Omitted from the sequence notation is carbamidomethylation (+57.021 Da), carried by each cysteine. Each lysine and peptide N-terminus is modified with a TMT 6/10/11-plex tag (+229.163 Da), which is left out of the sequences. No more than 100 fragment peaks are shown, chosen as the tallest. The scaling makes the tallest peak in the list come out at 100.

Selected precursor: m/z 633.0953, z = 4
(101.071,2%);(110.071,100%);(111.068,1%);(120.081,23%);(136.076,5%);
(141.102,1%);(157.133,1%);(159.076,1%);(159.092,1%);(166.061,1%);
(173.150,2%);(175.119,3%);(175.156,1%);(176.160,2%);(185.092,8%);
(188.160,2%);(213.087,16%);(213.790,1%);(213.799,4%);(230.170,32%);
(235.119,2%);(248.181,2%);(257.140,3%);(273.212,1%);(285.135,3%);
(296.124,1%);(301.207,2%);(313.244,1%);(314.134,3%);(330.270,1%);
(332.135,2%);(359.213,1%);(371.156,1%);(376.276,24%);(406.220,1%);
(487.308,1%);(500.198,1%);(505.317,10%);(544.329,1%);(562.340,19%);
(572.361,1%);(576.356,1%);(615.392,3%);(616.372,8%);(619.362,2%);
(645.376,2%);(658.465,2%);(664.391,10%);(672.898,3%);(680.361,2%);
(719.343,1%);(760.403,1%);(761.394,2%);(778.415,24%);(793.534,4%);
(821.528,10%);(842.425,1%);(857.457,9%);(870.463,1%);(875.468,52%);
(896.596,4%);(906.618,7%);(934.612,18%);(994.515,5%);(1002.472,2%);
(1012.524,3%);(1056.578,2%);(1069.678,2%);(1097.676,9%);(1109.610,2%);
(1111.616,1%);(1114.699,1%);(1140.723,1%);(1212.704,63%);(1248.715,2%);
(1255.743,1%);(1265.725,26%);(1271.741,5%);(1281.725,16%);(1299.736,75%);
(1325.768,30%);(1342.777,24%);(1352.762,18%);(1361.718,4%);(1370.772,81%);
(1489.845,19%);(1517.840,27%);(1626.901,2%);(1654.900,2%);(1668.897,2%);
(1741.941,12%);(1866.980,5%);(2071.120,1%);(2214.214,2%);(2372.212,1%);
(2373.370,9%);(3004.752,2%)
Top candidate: AKYIYDSAFHPDTGEK
Confidence: 0.99
Alternative assignments: none close
Modifications: only the fixed ones
Calculated mass: 2528.3520 Da
Explained intensity: 81%
Cleavages seen: 15 of 15
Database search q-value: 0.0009
Protein: Sideroflexin-1 (SFXN1, Q9H9B4)
Position in protein: 71-86
Precursor neutral mass: 2528.352 Da
Residues whose order the peaks leave open: none
Fragment matches: 110.071 Imm-H; 120.081 Imm-F; 136.076 Imm-Y; 159.076 int SA; 185.092 int PD-28; 213.087 int PD; 230.170 cleaved tag; 235.119 int HP; 257.140 int FH-28; 273.212 a1; 285.135 int FH; 296.124 int PDT-18; 301.207 b1; 314.134 int PDT; 371.156 int PDTG; 376.276 y1; 487.308 y2-18; 500.198 int PDTGE; 505.317 y2; 544.329 y3-18; 562.340 y3; 645.376 y4-18; 658.465 b2; 760.403 y5-18; 761.394 y5-17; 778.415 y5; 793.534 a3; 821.528 b3; 857.457 y6-18; 875.468 y6; 906.618 a4; 934.612 b4; 994.515 y7-18; 1012.524 y7; 1069.678 a5; 1097.676 b5; 1212.704 b6; 1271.741 a7; 1281.725 b7-18; 1299.736 b7; 1342.777 a8; 1352.762 b8-18; 1370.772 b8; 1489.845 a9; 1517.840 b9; 1626.901 a10; 1654.900 b10; 1866.980 b12

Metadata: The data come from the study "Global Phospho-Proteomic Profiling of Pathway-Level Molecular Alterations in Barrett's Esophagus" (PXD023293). Sampled organism(s): Homo sapiens. The sample: material: esophageal biopsy; multiplexed: Barrett's esophagus, paired adjacent normal and non-Barrett's control biopsies. Digestion protease: trypsin. Instrument used: Q Exactive HF-X. Note that fragments of known charge are reported as if singly charged.